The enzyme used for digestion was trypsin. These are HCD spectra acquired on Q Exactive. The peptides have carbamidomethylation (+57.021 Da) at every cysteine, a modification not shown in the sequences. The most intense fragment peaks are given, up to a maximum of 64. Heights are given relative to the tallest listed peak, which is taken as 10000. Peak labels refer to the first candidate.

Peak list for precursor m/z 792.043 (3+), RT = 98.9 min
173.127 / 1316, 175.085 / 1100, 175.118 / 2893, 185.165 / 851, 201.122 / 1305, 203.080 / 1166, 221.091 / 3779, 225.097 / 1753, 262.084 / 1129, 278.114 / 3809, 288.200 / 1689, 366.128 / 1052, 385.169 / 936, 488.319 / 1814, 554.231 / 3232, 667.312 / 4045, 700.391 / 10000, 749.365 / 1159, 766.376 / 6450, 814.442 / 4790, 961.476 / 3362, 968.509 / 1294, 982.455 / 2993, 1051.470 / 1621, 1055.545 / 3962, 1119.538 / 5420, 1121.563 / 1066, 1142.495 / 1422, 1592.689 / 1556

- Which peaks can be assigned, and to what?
  y6 = 700.391; b7 = 766.376; y10 = 1119.538; y7 = 814.442; b6 = 667.312; y10-CH4SO = 1055.545; y8 = 961.476; b5 = 554.231; b9 = 982.455; y1 = 175.118; y4 = 488.319; b2 = 225.097; y2 = 288.200; b10 = 1142.495; internal VT-CO = 173.127; internal VT = 201.122; y9-CH4SO = 968.509; b7-NH3 = 749.365; internal M(ox)N = 262.084

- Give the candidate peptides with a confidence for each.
  SHSNQLVTDCISAM(ox)NPDTVLR
Est. probability: 99%
Next best: none close